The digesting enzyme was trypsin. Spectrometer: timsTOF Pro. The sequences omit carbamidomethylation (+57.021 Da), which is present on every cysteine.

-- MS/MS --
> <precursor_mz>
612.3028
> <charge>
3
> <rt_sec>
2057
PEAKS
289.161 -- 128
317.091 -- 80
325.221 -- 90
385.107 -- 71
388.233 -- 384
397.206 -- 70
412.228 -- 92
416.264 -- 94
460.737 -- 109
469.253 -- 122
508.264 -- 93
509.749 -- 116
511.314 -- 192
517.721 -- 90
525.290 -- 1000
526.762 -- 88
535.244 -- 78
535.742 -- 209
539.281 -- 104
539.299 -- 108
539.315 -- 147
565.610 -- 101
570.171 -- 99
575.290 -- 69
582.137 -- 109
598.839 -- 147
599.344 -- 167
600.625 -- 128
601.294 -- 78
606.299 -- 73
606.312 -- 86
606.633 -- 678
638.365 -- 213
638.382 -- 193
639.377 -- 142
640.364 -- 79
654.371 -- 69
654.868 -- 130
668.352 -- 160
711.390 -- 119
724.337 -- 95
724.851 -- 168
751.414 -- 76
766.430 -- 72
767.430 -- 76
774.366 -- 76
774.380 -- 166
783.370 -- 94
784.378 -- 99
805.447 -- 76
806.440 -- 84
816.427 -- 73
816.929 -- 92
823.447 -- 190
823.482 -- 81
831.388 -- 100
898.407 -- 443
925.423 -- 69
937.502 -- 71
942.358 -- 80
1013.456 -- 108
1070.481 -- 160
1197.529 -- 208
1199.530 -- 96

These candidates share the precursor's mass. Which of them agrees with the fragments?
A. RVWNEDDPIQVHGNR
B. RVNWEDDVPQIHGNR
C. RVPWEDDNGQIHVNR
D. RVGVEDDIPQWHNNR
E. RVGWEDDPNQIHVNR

The answer is C. Looking at matched b and y ions, we get 3 for A, 1 for B, 17 for C, 1 for D and 8 for E.

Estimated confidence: firm
Fragment annotation: 525.290 is y4+; 606.633 is precursor-NH3+++; 898.407 is b7+; 388.233 is y3+; 1197.529 is b10+; 638.382 is y5+; 511.314 is a4+; 823.447 is y7+; 668.352 is b5+; 539.315 is b4+; 289.161 is y2+; 469.253 is y8++; 460.737 is y8-NH3++; 831.388 is y14-NH3++; 724.337 is b12++; 783.370 is b6+; 508.264 is y4-NH3+; 412.228 is y7++; 526.762 is y9++; 806.440 is y7-NH3+; 535.244 is b9++; 606.299 is precursor-H2O+++; 766.430 is y6+; 937.502 is y8+